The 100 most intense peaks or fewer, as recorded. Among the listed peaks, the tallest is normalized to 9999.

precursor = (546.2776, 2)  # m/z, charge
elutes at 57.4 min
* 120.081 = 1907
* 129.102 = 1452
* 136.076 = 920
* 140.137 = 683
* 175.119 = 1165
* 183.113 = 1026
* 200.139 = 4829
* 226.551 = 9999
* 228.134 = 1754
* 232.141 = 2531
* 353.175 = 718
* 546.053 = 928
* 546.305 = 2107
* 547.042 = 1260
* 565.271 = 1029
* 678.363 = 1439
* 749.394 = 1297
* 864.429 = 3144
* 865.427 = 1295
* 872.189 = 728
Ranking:
1. NIDALAFDGR	high
Modified residues: none; Elemental formula: C47H74N14O16; Calculated monoisotopic mass: 1090.5407 Da; Error: -0.1 ppm; Explained intensity: 51%; Bond coverage: 6 of 9; Precursor neutral mass: 1090.541 Da; Order not shown by the fragments: N1-I2, A6-D8
Fragment annotation: y1+ at 175.119 | y2+ at 232.141 | y5+ at 565.271 | y6+ at 678.363 | y7+ at 749.394 | y8+ at 864.429 | b2+ at 228.134 | a2+ at 200.139 | imm F at 120.081 | y8+ iso1 at 865.427

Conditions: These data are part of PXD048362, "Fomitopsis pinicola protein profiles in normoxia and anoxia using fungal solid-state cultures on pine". In terms of species, the sample is from Fomitopsis pinicola. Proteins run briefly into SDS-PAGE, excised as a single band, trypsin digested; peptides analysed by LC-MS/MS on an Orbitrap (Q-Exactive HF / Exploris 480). Protein digestion was performed with trypsin. Instrument used: Orbitrap Exploris 480.